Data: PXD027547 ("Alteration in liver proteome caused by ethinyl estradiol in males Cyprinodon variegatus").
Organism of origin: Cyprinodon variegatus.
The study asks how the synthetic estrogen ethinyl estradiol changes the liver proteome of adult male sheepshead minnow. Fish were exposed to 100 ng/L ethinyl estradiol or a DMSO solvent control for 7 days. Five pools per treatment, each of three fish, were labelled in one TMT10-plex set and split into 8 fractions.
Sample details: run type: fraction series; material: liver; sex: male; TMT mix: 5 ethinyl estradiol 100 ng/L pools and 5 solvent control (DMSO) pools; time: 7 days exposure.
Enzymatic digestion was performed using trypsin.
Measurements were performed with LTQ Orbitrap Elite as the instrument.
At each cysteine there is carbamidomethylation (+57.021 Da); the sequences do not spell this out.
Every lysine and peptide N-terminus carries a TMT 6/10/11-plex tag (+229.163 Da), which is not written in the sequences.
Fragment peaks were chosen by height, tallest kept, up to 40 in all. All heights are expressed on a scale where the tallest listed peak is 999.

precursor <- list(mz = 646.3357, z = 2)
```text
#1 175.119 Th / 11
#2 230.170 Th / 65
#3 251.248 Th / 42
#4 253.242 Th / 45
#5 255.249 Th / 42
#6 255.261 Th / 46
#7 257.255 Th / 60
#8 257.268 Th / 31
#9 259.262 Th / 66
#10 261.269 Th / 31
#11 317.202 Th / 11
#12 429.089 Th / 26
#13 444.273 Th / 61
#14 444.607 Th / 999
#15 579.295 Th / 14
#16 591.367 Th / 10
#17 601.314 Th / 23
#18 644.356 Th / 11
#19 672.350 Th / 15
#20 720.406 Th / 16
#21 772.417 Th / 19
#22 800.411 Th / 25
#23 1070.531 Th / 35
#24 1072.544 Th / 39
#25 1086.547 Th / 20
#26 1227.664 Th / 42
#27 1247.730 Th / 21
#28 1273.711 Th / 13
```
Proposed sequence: AGENAQLM(ox)GR 90%
Modified residues: oxidation on M8; Theoretical neutral mass: 1290.6553 Da; Mass error: +1.2 ppm; Share of listed intensity explained: 9%; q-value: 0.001; Precursor neutral mass: 1290.657 Da
Fragment ions:
- whole tag, 230.17
- b6, 800.41
- b4, 601.31
- a6, 772.42
- b5, 672.35
- y1, 175.12
- a5, 644.36